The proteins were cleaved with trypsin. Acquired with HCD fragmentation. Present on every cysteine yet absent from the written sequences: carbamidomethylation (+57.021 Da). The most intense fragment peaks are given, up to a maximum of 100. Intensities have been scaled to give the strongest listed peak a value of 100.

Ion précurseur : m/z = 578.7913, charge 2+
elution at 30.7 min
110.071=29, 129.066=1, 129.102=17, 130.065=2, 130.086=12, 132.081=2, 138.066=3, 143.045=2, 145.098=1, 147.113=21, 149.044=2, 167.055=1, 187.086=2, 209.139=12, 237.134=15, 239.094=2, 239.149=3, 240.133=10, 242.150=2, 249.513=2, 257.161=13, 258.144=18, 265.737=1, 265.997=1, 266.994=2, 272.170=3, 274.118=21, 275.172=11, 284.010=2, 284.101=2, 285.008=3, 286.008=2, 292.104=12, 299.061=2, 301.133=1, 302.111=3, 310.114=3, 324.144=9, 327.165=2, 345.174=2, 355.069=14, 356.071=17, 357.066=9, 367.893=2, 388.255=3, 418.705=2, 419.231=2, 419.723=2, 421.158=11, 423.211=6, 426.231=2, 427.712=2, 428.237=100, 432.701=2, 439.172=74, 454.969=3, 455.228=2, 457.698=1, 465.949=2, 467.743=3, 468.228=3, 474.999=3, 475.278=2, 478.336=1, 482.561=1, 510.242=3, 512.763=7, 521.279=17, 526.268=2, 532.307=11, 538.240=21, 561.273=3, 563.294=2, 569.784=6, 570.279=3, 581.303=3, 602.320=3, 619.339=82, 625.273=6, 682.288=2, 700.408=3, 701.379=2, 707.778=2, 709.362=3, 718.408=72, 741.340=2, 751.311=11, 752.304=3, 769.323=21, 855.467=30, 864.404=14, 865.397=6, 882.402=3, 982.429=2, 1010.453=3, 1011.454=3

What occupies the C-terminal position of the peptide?
Lysine, K.

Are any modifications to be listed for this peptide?
The answer is no.

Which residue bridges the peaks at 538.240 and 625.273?
Observed 87.033, residue mass 87.032, matched to serine (S).

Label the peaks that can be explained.
428.24 is y8²⁺, 619.34 is y6, 439.17 is b3, 718.41 is y7, 855.47 is y8, 110.07 is H immonium, 274.12 is a2, 769.32 is b7, 538.24 is b4, 147.11 is y1, 258.14 is y2-NH3, 129.10 is y1-H2O, 521.28 is y9²⁺, 237.13 is internal HV, 864.40 is b8-H2O, 257.16 is y2-H2O, 130.09 is y1-NH3, 209.14 is internal HV-CO, 421.16 is b3-H2O, 751.31 is b7-H2O, 275.17 is y2, 532.31 is y5, 324.14 is internal WH, 512.76 is y9-NH3²⁺, 625.27 is b5, 569.78 is precursor-H2O²⁺, 423.21 is internal WHV, 882.40 is b8, 302.11 is b2, 570.28 is precursor-NH3²⁺, 388.26 is y3, 510.24 is a4, 419.72 is y8-NH3²⁺, 701.38 is y7-NH3, 419.23 is y8-H2O²⁺, 682.29 is b6, 284.10 is b2-H2O, 345.17 is internal SGSI, 432.70 is b8-H2O²⁺, 242.15 is internal IQ

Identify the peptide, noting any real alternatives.
DWHVSGSIQK
Estimated probability: 0.99